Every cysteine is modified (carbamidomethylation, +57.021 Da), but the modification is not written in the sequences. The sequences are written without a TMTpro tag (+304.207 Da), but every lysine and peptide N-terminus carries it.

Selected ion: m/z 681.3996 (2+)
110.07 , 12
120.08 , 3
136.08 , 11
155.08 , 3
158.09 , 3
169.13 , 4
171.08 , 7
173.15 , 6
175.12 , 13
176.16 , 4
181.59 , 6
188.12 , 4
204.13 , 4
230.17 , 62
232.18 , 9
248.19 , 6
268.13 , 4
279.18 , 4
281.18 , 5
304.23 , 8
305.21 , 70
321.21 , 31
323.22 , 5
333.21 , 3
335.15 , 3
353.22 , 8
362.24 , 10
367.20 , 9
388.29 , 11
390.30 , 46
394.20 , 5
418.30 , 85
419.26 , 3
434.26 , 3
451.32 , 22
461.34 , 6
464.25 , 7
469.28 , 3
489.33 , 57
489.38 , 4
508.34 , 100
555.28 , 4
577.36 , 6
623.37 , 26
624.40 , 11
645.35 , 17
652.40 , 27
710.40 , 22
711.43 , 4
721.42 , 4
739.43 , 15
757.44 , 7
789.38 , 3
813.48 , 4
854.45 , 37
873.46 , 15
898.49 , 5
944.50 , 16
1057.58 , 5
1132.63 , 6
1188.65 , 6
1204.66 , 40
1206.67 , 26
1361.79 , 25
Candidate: LAYSN(+0.98)GK
Chance of being right: 0.99
Chemical formula: C49[13C]14H102N10[15N]4O18
Backbone bonds with an ion: 6 of 6
Protein match: Exportin-1 (Xpo1, Q6P5F9)
Species: Mus musculus
Neutral mass: 1360.785 Da
Stretches of unproven order: none
Labelled peaks:
136.08  imm. Y
305.21  tag ion
390.30  a1
418.30  b1
451.32  y1
461.34  a2
489.33  b2
508.34  y2
623.37  y3
624.40  a3
652.40  b3
710.40  y4
711.43  a4
721.42  b4-H2O
739.43  b4
854.45  b5
873.46  y5
944.50  y6
1361.79  p

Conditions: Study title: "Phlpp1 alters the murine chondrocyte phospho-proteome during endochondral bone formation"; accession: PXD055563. The sample was taken from Mus musculus. Peptides were produced with trypsin as the protease. Which instrument? Orbitrap Fusion Lumos.